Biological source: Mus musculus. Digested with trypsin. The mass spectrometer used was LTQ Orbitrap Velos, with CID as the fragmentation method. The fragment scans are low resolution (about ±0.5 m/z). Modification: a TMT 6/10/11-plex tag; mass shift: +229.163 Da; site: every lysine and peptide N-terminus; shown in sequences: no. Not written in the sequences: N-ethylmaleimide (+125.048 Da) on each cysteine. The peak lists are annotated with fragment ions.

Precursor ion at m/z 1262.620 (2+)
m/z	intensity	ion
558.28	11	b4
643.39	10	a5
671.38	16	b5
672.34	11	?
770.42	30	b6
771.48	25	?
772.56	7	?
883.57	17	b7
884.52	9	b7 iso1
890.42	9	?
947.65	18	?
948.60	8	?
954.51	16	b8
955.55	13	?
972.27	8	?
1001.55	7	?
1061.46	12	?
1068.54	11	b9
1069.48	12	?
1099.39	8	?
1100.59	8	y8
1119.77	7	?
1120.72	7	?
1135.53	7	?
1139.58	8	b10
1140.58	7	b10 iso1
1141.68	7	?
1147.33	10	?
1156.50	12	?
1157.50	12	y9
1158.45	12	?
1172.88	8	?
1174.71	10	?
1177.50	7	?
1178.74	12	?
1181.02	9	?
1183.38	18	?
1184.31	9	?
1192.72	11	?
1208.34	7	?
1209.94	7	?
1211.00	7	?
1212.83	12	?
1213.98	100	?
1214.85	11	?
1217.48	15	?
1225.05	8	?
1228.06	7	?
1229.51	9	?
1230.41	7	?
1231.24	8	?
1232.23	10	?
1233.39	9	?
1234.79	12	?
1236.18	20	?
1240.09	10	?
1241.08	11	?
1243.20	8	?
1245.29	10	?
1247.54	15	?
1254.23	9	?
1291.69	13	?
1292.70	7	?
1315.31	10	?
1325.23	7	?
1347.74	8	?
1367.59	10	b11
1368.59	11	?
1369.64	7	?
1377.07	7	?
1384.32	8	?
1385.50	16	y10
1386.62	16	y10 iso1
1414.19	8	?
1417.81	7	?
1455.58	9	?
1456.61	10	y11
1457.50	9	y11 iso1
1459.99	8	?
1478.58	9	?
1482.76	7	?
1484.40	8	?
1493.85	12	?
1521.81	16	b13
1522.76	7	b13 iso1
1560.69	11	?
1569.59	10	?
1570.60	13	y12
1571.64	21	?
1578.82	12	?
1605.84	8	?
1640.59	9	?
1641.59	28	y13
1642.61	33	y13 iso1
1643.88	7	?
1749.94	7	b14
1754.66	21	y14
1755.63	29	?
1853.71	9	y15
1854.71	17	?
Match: DVGGIVLANACGPCIGQ[Deamidated]WDR (60%) / DVGGIVLAN[Deamidated]ACGPCIGQWDR (30%)
These differ only in where the modification sits.
From protein: Aconitate hydratase, mitochondrial (Aco2, Q99KI0)
Protein's organism: Mus musculus
Neutral mass: 2523.225 Da